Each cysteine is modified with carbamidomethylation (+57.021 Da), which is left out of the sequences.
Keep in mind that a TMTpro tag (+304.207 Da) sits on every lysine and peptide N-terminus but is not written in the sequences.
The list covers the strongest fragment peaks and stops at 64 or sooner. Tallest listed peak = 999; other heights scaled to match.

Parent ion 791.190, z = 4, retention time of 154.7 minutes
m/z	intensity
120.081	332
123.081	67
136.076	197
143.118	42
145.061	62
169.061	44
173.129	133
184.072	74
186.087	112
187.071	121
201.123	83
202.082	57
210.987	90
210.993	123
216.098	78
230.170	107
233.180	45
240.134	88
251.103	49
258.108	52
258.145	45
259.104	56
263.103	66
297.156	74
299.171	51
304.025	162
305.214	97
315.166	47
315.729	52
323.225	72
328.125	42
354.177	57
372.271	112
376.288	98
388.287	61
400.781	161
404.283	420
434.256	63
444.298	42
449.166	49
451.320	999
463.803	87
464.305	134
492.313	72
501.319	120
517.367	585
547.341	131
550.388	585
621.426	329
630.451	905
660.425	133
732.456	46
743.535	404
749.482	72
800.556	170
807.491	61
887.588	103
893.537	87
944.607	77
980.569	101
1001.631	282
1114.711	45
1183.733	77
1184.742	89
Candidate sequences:
#1 VLILGSGGLSIGQAGEFDYSGSQAVK (confident)
Theoretical neutral mass: 3160.7265 Da | Intensity explained: 78%
Peak annotations: imm(F) = 120.081, imm(Y) = 136.076, GS internal = 145.061, GE-H2O internal = 169.061, LS-CO internal = 173.129, GSG-H2O internal = 184.072, GQ internal = 186.087, GE internal = 187.071, LS internal = 201.123, GSG internal = 202.082, SQ internal = 216.098, LGS-H2O internal = 240.134, YS internal = 251.103, AGE internal = 258.108, LGS internal = 258.145, GSGG internal = 259.104, FD internal = 263.103, IGQ internal = 299.171, tag ion = 305.214, LGSG internal = 315.166, a(1) = 376.288, b(1) = 404.283, GEFD internal = 449.166, y(1) = 451.320, b(2) = 517.367, y(2) = 550.388, y(3) = 621.426, b(3) = 630.451, y(4)-NH3 = 732.456, b(4) = 743.535, y(4) = 749.482, b(5) = 800.556, b(6) = 887.588, y(6) = 893.537, b(7) = 944.607, y(7) = 980.569, b(8) = 1001.631, b(9) = 1114.711, b(10)-H2O = 1183.733, b(10)-H2O iso1 = 1184.742

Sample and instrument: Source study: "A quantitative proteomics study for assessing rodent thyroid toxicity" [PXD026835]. Sampled organism(s): Rattus norvegicus. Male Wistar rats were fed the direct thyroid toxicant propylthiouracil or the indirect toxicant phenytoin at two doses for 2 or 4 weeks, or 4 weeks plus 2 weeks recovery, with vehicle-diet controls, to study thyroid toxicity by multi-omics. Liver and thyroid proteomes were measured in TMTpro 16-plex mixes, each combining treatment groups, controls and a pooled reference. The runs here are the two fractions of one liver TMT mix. Conditions of this sample: strain: Wistar (RjHan:WI), male; material: liver; fraction: 1. Enzyme: trypsin. Mass spectrometer Q Exactive HF, fragmentation HCD.